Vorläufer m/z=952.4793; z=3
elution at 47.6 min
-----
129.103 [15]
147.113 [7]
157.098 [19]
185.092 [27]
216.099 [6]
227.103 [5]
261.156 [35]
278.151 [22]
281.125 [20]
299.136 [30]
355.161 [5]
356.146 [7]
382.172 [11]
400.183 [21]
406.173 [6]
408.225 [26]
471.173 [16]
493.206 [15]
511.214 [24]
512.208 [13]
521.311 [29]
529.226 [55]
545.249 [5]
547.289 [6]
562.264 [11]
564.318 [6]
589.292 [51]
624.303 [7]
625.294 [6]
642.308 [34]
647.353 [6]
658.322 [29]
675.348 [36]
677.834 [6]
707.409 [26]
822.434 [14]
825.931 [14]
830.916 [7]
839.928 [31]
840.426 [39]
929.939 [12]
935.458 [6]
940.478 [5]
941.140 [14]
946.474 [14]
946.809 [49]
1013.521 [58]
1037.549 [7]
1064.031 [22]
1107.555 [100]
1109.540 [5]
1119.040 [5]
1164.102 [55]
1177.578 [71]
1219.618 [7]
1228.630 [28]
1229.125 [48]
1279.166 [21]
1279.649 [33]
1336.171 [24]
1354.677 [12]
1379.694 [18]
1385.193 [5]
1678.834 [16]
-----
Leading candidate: PSNTEISTPRPSSPGGLPEEDSVLFNK [very strong]
Backbone bonds with an ion: 16 of 26; Residues whose order the peaks leave open: P9-S13, P14-L17, P18-E20, S22-V23
Peak assignments:
| m/z | ion |
|---|---|
| 129.103 | y1-H2O+ |
| 147.113 | y1+ |
| 157.098 | a2+ |
| 185.092 | b2+ |
| 216.099 | int(NT) |
| 227.103 | int(PE) |
| 261.156 | y2+ |
| 281.125 | b3-H2O+ |
| 299.136 | b3+ |
| 356.146 | int(PEE) |
| 382.172 | b4-H2O+ |
| 400.183 | b4+ |
| 408.225 | y3+ |
| 471.173 | int(PEED) |
| 511.214 | b5-H2O+ |
| 521.311 | y4+ |
| 529.226 | b5+ |
| 589.292 | y10++ |
| 624.303 | b6-H2O+ |
| 642.308 | b6+ |
| 677.834 | b13++ |
| 707.409 | y6+ |
| 822.434 | y7+ |
| 830.916 | b17-H2O++ |
| 839.928 | b17++ |
| 840.426 | b17++ M+1 |
| 946.474 | precursor-H2O+++ |
| 946.809 | precursor-NH3+++ |
| 1013.521 | y19++ |
| 1064.031 | y20++ |
| 1107.555 | y21++ |
| 1164.102 | y22++ |
| 1177.578 | y10+ |
| 1219.618 | y23-H2O++ |
| 1228.630 | y23++ |
| 1229.125 | y23++ M+1 |
| 1336.171 | y25++ |
| 1354.677 | b13+ |
| 1379.694 | y26++ |
| 1678.834 | b17+ |

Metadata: The sample originates from Homo sapiens. The technique used to fragment the peptides was HCD.